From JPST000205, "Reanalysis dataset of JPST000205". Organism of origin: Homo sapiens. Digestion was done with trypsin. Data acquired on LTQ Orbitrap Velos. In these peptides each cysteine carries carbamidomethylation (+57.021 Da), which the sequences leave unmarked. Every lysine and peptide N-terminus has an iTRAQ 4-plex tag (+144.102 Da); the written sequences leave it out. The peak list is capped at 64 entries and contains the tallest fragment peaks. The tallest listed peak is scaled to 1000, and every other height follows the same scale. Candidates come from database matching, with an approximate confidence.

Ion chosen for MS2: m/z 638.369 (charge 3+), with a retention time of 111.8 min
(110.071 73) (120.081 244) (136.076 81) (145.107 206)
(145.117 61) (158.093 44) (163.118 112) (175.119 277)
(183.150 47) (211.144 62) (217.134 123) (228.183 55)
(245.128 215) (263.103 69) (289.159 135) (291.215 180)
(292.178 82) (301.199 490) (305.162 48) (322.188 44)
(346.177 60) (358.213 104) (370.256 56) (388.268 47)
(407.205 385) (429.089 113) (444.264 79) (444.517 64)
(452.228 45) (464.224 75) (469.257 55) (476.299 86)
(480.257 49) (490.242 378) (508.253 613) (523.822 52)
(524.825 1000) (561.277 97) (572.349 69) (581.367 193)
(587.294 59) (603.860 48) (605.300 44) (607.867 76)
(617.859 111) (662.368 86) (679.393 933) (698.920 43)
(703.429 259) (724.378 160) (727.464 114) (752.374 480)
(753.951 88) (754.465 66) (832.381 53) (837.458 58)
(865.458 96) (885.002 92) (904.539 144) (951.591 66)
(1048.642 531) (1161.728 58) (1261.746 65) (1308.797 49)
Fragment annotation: 175.119 y1 +R, 322.188 y2 +F, 469.257 y3 +F, 679.393 y5 +PL, 951.591 y6 +K, 476.299 y6++, 1048.642 y7 +P, 524.825 y7++, 1161.728 y8 +L, 581.367 y8++, 1308.797 y9 +F, 703.429 y10++ +P, 753.951 y11++ +T, 292.178 b1 +F, 407.205 b2 +D, 508.253 b3 +T, 605.300 b4 +P, 752.374 b5 +F, 865.458 b6 +L, 617.859 b8++ +PK, 158.093 y1-NH3, 305.162 y2-NH3, 452.228 y3-NH3, 662.368 y5-NH3, 490.242 b3-H2O, 587.294 b4-H2O, 480.257 a3, 724.378 a5, 837.458 a6, 183.150 int. LP-CO, 211.144 int. LP, 217.134 int. PF-CO, 245.128 int. PF, 346.177 int. TPF, 358.213 int. PFL, 370.256 int. PK, 727.464 int. PFLPK, 120.081 immonium F
Interpretation: FDTPFLPKPLFFR [99%]
Molecular formula: C91[13C]6H141N19[15N]2O19
Matched intensity: 74%
Bond coverage: 11 of 12
Protein match: Ribosomal RNA processing protein 1 homolog B (RRP1B, Q14684)
Location: 645-657
Species: Homo sapiens
Measured neutral mass: 1912.085 Da
Residues the ladder does not order: P9-L10